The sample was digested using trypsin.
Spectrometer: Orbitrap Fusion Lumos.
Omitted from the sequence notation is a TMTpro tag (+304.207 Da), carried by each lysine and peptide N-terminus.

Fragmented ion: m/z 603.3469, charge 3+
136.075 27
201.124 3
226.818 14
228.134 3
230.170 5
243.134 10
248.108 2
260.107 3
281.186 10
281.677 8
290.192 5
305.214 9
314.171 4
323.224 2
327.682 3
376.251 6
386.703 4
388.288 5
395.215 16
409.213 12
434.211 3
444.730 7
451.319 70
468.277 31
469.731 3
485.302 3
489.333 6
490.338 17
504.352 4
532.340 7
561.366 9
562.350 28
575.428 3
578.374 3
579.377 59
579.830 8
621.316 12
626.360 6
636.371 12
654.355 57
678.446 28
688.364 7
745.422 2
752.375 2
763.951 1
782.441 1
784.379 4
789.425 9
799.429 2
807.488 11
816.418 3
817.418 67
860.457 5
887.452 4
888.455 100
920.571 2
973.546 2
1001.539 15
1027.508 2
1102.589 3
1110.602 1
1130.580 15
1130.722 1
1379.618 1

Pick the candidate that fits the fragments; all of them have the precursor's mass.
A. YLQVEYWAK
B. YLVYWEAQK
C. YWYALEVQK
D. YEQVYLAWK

Answer: C
b and y ions matched in the spectrum: 2 for A, 4 for B, 12 for C and 2 for D.

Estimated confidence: high, 99%
Peaks accounted for: 451.319 = y1 | 579.377 = y2 | 290.192 = y2(2+) | 678.446 = y3 | 807.488 = y4 | 920.571 = y5 | 468.277 = b1 | 654.355 = b2 | 817.418 = b3 | 888.455 = b4 | 1001.539 = b5 | 1130.580 = b6 | 561.366 = y2-H2O | 562.350 = y2-NH3 | 281.677 = y2-NH3(2+) | 626.360 = a2 | 789.425 = a3 | 860.457 = a4 | 973.546 = a5 | 1102.589 = a6 | 228.134 = internal-VQ | 243.134 = internal-LE | 314.171 = internal-ALE | 136.075 = immonium Y | 305.214 = cleaved tag